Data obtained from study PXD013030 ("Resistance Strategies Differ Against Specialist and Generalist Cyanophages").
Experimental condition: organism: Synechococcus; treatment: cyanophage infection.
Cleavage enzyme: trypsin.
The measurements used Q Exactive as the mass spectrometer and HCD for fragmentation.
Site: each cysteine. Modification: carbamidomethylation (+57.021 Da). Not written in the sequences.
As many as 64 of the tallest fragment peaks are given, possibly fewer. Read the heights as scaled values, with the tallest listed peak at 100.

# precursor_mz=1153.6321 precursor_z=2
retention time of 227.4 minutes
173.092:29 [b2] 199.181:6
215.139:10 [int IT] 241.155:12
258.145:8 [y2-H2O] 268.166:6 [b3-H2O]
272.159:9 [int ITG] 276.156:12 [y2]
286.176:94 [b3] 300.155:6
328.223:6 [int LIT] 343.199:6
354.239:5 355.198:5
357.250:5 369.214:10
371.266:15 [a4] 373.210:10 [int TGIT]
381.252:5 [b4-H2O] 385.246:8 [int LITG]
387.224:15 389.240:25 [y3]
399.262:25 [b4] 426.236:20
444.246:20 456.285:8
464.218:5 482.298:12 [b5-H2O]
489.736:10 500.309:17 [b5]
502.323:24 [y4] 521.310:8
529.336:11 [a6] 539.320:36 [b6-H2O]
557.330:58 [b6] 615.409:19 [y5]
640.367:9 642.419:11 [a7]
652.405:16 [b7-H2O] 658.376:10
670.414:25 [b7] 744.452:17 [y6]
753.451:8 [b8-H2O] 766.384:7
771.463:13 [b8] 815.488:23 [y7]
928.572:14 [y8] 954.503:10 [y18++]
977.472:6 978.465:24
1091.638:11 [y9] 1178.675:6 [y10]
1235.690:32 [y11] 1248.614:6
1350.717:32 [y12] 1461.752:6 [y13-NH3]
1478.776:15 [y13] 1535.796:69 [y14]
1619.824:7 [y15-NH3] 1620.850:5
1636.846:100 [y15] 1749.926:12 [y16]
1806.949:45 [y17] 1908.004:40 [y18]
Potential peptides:
- TALITGITGQDGSYLAELLLEK - 99%
PTMs: none; Chemical formula: C103H172N24O35; Share of listed intensity explained: 82%; Bonds covered: 19 of 21; Measured neutral mass: 2305.250 Da; Order not fixed by the main ion series: T1-A2, E21-K22